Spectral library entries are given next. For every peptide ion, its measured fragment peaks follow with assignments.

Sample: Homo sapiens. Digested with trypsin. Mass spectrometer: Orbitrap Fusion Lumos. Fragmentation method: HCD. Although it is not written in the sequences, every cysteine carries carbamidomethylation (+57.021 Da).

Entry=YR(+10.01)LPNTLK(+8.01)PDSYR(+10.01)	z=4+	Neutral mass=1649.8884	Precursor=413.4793
> 110.071, 0.05
> 120.080, 0.13
> 129.102, 0.09
> 130.086, 0.04
> 136.075, 0.28 imm. Y
> 137.116, 0.36
> 142.031, 0.05
> 143.117, 0.09
> 144.080, 0.43
> 147.112, 0.05
> 169.133, 0.08
> 171.091, 0.07
> 171.112, 0.06
> 175.118, 0.10
> 178.226, 0.06
> 182.060, 0.07
> 185.127, 0.17 y1
> 185.164, 0.32
> 187.144, 0.07
> 197.128, 0.06
> 199.180, 0.48
> 213.159, 0.08
> 227.175, 0.15
> 284.196, 0.50
> 305.182, 0.06
> 307.197, 0.06
> 307.697, 0.41
> 312.156, 0.06
> 313.154, 0.27 b2-17
> 324.155, 0.06 y5^2
> 330.180, 0.34 b2
> 342.177, 0.06
> 348.191, 0.05 y2
> 359.204, 0.07
> 369.287, 0.08
> 392.210, 0.08 y6^2
> 399.224, 0.05
> 415.270, 0.13 a3
> 418.267, 0.14
> 430.241, 0.15
> 435.223, 0.19 y3
> 443.265, 0.29 b3
> 469.273, 0.05
> 506.755, 0.04
> 514.250, 0.07
> 516.268, 0.04
> 517.333, 0.07
> 543.323, 0.06
> 550.249, 0.08 y4
> 557.343, 0.05
> 600.347, 1.00
> 612.383, 0.05
> 613.385, 0.09
> 614.388, 0.50
> 627.336, 0.11
> 647.304, 0.71 y5
> 654.360, 0.07 b5
> 662.391, 0.05
> 664.365, 0.05
> 682.340, 0.28
> 691.330, 0.06
> 713.431, 0.25
> 783.415, 0.10 y6
> 828.390, 0.06
//
Assignment confidence: very high, 99%

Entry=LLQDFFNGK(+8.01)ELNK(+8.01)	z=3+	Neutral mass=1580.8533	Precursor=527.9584
> 120.080, 0.65 imm. F
> 129.102, 0.14
> 130.086, 0.09
> 136.075, 0.28
> 137.103, 0.11
> 137.116, 0.31 y1-18
> 143.118, 0.09
> 147.113, 0.14
> 155.126, 0.18 y1
> 175.119, 0.13
> 183.113, 0.07
> 185.165, 0.08
> 187.144, 0.17
> 191.119, 0.09
> 199.162, 0.06
> 199.180, 1.00 a2
> 201.123, 0.47
> 215.139, 0.09
> 227.175, 0.28 b2
> 229.117, 0.07
> 235.107, 0.13 internal-DF-28
> 235.145, 0.08
> 242.150, 0.10 internal-LQ
> 244.093, 0.14 internal-QD
> 263.101, 0.08 internal-DF
> 269.170, 0.13 y2
> 357.177, 0.06 internal-LQD
> 391.163, 0.09 internal-QDF
> 409.739, 0.07 y7^2
> 414.203, 0.07
> 437.168, 0.06
> 446.898, 0.06
> 482.238, 0.07
> 483.274, 0.11 y8^2
> 511.301, 0.07 y4
> 512.291, 0.06
> 556.811, 0.15 y9^2
> 584.301, 0.08
> 614.324, 0.17 y10^2
> 644.372, 0.08
> 660.841, 0.14
> 661.331, 0.07
> 669.348, 0.29 y11-18^2
> 669.841, 0.56 y11-17^2
> 674.319, 0.06
> 678.353, 0.27 y11^2
> 704.425, 0.17 y6
> 726.363, 0.12
> 734.892, 0.17 y12^2
> 735.398, 0.23 y12^2 13C
> 781.422, 0.07
> 801.444, 0.10 y7-17
> 818.471, 0.25 y7
> 827.400, 0.31
> 829.465, 0.08
> 842.430, 0.07
> 941.477, 0.08
> 942.468, 0.06
> 948.512, 0.08 y8-17
> 965.538, 0.25 y8
> 1040.567, 0.09
> 1070.538, 0.07
> 1112.607, 0.16 y9
> 1227.631, 0.14 y10
//
Assignment confidence: very high, 99%

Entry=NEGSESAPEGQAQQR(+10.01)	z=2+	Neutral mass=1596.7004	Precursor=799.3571
> 199.071, 0.04
> 216.098, 0.05 a2
> 226.082, 0.05 b2-18
> 244.092, 0.15 b2
> 284.088, 0.04 b3-17
> 301.112, 0.04 b3
> 441.247, 0.04 y3
> 462.233, 0.04 y8^2
> 512.285, 0.07 y4
> 668.882, 0.05
> 671.551, 0.04
> 672.979, 0.07
> 673.445, 0.04
> 675.669, 0.04
> 676.917, 0.05
> 678.338, 0.07
> 679.333, 0.06
> 680.151, 0.07
> 680.318, 0.04
> 683.085, 0.05
> 683.212, 0.04
> 684.207, 0.06
> 684.560, 0.09
> 685.806, 0.06
> 686.290, 0.08
> 689.639, 0.08
> 691.022, 0.04
> 692.266, 0.04
> 692.562, 0.07
> 693.144, 0.06
> 693.931, 0.09
> 694.096, 0.06
> 695.279, 0.07
> 697.363, 0.12 y6
> 700.428, 0.05
> 701.528, 0.07
> 703.422, 0.05
> 703.812, 0.04
> 704.779, 0.05
> 704.927, 0.04
> 705.480, 0.06
> 706.467, 0.06
> 709.214, 0.05
> 716.505, 0.05
> 719.382, 0.04
> 724.445, 0.07
> 725.513, 0.05
> 727.204, 0.06
> 729.773, 0.04
> 735.404, 0.05
> 746.444, 0.05
> 746.784, 0.04
> 754.409, 0.07
> 759.862, 0.05
> 767.641, 0.04
> 782.912, 0.04
> 840.417, 0.04
> 905.443, 0.05 y8-18
> 923.459, 1.00 y8
> 994.497, 0.20 y9
> 1081.528, 0.24 y10
> 1210.573, 0.08 y11
> 1297.610, 0.07 y12
> 1354.618, 0.11 y13
//
Assignment confidence: very high, 99%

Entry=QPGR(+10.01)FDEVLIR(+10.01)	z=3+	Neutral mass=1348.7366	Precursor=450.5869
> 110.071, 0.04
> 120.081, 0.15 imm. F
> 129.102, 0.05
> 136.076, 0.09
> 137.116, 0.03
> 157.133, 0.11
> 173.128, 0.04
> 175.119, 0.06
> 180.113, 0.04
> 181.098, 0.03
> 185.127, 0.25 y1
> 197.128, 0.05
> 199.180, 0.09 internal-LI-28
> 201.123, 0.05
> 208.108, 0.03 b2-18
> 209.092, 0.05 b2-17
> 215.139, 0.03
> 227.175, 0.03 internal-LI
> 246.156, 0.04
> 263.103, 0.06 internal-FD
> 280.189, 0.04
> 288.203, 0.09
> 298.098, 0.03
> 298.212, 0.17 y2
> 347.171, 0.19 b6-18^2
> 370.688, 0.05
> 409.221, 0.05
> 410.294, 0.03
> 411.296, 0.46 y3
> 411.693, 0.07 b7-18^2
> 432.224, 0.23 b4-17
> 442.191, 0.04
> 444.250, 0.11
> 444.583, 1.00 prec-18^3
> 461.227, 0.07 b8-18^2
> 486.234, 0.04 internal-GR(+10.01)FD
> 488.285, 0.04
> 494.242, 0.03
> 499.334, 0.03
> 510.365, 0.19 y4
> 517.770, 0.06 b9-18^2
> 522.327, 0.05
> 526.239, 0.04
> 546.280, 0.07
> 548.272, 0.03
> 551.296, 0.03
> 554.295, 0.04
> 562.820, 0.14 y9^2
> 579.293, 0.04 b5-17
> 582.785, 0.03
> 603.311, 0.09
> 611.346, 0.13 y10^2
> 621.394, 0.08 y5-18
> 639.407, 0.14 y5
> 673.407, 0.05
> 694.319, 0.24 b6-17
> 711.336, 0.04
> 735.432, 0.03
> 736.427, 0.04 y6-18
> 754.435, 0.04 y6
> 789.407, 0.03
> 795.368, 0.07
> 823.362, 0.27 b7-17
> 922.435, 0.05 b8-17
//
Assignment confidence: very high, 99%